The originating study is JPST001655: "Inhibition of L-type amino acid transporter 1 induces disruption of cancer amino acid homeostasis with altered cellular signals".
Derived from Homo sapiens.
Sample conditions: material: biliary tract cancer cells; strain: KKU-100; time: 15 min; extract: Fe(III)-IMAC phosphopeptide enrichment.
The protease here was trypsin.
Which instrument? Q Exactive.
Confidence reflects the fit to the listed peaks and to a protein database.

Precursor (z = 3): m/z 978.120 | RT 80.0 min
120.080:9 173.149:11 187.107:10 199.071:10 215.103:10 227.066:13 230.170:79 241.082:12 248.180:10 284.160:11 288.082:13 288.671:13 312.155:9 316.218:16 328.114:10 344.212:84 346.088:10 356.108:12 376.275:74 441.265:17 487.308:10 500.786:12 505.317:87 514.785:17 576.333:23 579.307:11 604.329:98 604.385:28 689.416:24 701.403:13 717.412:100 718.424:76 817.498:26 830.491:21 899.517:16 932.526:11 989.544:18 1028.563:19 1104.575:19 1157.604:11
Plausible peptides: {"(tmt)-NPYLLS(ph)EEEDDDVDGDVNVEK(tmt)": "firm"}
PTMs: a TMT 6/10/11-plex tag on the N-terminus, phosphorylation on S6 and a TMT 6/10/11-plex tag on K21
Molecular formula: C116[13C]8H193N26[15N]2O51P
Calculated monoisotopic mass: 2931.3316 Da
Share of listed intensity explained: 85%
Protein: Ribosome quality control complex subunit NEMF (NEMF, O60524)
Organism: Homo sapiens
Precursor neutral mass: 2931.338 Da
Stretches of unproven order: S6-V13
Marked peaks: y1 at 376.275 | y2 at 505.317 | y3 at 604.385 | y4 at 718.424 | y5 at 817.498 | y6 at 932.526 | y7 at 989.544 | y8 at 1104.575 | b1 at 344.212 | b2 at 441.265 | b3 at 604.329 | b4 at 717.412 | b5 at 830.491 | y2-H2O at 487.308 | y4-NH3 at 701.403 | b6-H3PO4 at 899.517 | b7-H3PO4 at 1028.563 | b8-H3PO4 at 1157.604 | a1 at 316.218 | a3 at 576.333 | a4 at 689.416 | int. DV-CO at 187.107 | int. DV at 215.103 | int. DGD at 288.082 | int. DDD at 346.088 | intact tag at 230.170